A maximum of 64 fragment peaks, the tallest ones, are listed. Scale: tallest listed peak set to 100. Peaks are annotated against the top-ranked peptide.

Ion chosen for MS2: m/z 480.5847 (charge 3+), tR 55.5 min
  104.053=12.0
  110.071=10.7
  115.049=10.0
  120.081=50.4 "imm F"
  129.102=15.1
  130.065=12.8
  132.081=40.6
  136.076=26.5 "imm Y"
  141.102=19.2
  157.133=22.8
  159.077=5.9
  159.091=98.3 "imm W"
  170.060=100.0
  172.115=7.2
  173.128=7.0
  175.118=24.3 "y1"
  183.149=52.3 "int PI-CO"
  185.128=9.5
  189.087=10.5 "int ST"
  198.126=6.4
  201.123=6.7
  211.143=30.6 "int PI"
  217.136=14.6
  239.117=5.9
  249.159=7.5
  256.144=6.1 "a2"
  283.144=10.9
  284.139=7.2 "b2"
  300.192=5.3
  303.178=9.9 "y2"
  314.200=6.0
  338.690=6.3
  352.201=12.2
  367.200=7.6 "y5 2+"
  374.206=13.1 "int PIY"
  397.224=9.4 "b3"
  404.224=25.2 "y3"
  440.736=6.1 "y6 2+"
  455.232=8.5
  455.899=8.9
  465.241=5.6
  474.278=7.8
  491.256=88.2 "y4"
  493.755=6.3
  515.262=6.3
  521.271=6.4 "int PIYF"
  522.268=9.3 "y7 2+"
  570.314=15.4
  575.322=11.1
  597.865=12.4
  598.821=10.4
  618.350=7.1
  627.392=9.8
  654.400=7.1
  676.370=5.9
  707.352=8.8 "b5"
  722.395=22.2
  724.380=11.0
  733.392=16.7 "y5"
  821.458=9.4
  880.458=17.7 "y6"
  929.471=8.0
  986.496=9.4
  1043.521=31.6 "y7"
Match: WPIYFK[GG]STQR
Confidence: very strong
PTMs: a diglycine remnant of ubiquitin on K6
Molecular formula: C68H98N18O17
Calculated monoisotopic mass: 1438.7357 Da
Explained intensity: 51%
Backbone bonds with an ion: 8 of 9
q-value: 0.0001
Protein match: Protein THEMIS2 (Themis2, Q91YX0)
Residues: 107-116
Taxon: Mus musculus
Observed mass: 1438.732 Da
Residues whose order the peaks leave open: W1-P2

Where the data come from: The sample analysed here came from Mus musculus. Recorded for this sample: material: macrophages; treatment: interleukin-4; extract: K-ε-GG ubiquitin remnant peptide enrichment. The digest was prepared with trypsin. MS instrument: Q Exactive | fragmentation: HCD.